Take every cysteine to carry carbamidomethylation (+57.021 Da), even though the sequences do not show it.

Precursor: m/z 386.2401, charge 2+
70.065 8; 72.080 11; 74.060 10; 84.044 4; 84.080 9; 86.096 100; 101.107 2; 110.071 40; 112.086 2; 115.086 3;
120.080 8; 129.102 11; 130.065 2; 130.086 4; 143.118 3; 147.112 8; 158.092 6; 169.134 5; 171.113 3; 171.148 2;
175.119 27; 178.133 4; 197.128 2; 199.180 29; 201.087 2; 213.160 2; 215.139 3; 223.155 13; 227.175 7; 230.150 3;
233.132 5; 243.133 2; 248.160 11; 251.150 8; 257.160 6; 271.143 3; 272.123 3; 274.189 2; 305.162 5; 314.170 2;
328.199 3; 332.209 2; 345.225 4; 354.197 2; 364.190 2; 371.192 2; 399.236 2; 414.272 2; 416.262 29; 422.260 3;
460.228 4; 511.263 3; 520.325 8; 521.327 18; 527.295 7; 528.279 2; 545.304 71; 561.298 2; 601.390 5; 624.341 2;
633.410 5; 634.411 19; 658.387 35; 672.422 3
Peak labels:
175.119,y1
274.189,y2
345.225,y3
416.262,y4
545.304,y5
658.387,y6
227.175,b2
158.092,y1-NH3
257.160,y2-NH3
328.199,y3-NH3
399.236,y4-NH3
527.295,y5-H2O
528.279,y5-NH3
199.180,a2
143.118,internal AV-CO
171.113,internal AV
201.087,internal EA
215.139,internal LE-CO
243.133,internal LE
272.123,internal EAA
314.170,internal LEA
371.192,internal EAAV
72.080,imm. V
84.044,imm. E-H2O
86.096,imm. L/I
112.086,imm. R-NH3
Assignment: ILEAAVR
Probability: 99%
Close rivals: none
Modifications: none
Elemental formula: C34H62N10O10
Calculated monoisotopic mass: 770.4650 Da
Matched intensity: 60%
Protein: Protein kinase domain-containing protein (TGME49_321650, S8F8L2)
Location: 1099-1105
Protein's organism: Toxoplasma gondii
Order not shown by the fragments: none

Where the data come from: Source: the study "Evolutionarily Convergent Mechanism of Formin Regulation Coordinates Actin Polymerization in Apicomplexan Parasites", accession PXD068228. The sample derives from Toxoplasma gondii ME49. Recorded for this sample: strain: ME49; extract: in-gel tryptic digest. The digestion used trypsin. The instrument in this experiment was Orbitrap Eclipse.